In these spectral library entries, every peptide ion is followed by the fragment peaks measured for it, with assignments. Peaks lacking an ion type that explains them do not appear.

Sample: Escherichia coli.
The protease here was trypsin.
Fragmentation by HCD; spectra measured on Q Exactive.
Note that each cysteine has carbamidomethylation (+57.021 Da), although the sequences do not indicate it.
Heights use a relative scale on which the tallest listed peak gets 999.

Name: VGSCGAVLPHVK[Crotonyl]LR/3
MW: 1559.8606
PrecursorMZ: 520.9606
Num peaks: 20
110.072 246 H immonium
129.102 304 a2
133.043 142 C(cam) immonium
157.097 236 b2
158.092 92 y1-NH3
175.119 486 y1
228.134 245 internal GAV
288.203 455 y2
289.097 169 internal CGA
360.729 204 y5^2
388.166 85 internal CGAV
409.256 459 y6^2
465.799 97 y7^2
484.327 124 y3
579.366 98 y10^2
583.393 235 y4
720.453 118 y5
817.504 999 y6
930.588 233 y7
1029.657 94 y8
Assignment confidence: confident, 99%